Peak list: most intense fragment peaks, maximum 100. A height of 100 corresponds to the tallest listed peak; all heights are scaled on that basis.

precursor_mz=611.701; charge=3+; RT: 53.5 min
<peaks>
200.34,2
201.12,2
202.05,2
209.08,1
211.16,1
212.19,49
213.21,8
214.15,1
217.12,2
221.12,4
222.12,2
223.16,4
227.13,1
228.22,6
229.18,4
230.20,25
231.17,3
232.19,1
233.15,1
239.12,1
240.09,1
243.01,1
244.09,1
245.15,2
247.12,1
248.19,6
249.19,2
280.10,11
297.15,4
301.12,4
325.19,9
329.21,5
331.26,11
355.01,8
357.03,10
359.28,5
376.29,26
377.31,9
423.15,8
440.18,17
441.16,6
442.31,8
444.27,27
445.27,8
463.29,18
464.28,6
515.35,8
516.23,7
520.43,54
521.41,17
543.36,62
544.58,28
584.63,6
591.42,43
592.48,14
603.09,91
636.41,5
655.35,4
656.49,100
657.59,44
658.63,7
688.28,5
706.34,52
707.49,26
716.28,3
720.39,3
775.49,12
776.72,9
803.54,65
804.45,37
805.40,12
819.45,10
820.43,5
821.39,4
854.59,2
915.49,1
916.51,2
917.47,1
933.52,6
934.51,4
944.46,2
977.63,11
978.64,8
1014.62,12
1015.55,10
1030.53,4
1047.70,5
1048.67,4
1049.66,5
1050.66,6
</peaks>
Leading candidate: (+229.16)-TLVLFPNIDAGSK(+229.16)
Confidence in the match: 99%
Could also be: n/a
Mods: a TMT 6/10/11-plex tag on the N-terminus and a TMT 6/10/11-plex tag on K13
Formula: C79[13C]8H143N17[15N]2O23
Intensity explained: 55%
Cleavages seen: 12 of 12
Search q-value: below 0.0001
Measured neutral mass: 1832.081 Da
Order not shown by the fragments: none
Peaks accounted for: b1 at 331.26; y1-NH3 at 359.28; y1 at 376.29; y1 isotope at 377.31; b2 at 444.27; y2 at 463.29; y2 isotope at 464.28; a3 at 515.35; y3 at 520.43; y3 isotope at 521.41; b3 at 543.36; y4 at 591.42; y4 isotope at 592.48; b4 at 656.49; y5 at 706.34; y5 isotope at 707.49; b12-H2O++ at 720.39; b5 at 803.54; b5 isotope at 804.45; y6 at 819.45; y6 isotope at 820.43; y7-NH3 at 916.51; y7-NH3 isotope at 917.47; y7 at 933.52; y7 isotope at 934.51; b7 at 1014.62; y8 at 1030.53

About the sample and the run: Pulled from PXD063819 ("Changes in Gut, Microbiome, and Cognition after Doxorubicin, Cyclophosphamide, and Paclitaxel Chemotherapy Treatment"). organism=Mus musculus. Digest: trypsin. The mass spectrometer was Orbitrap Eclipse. Expect fragment mass errors of up to 0.5 m/z.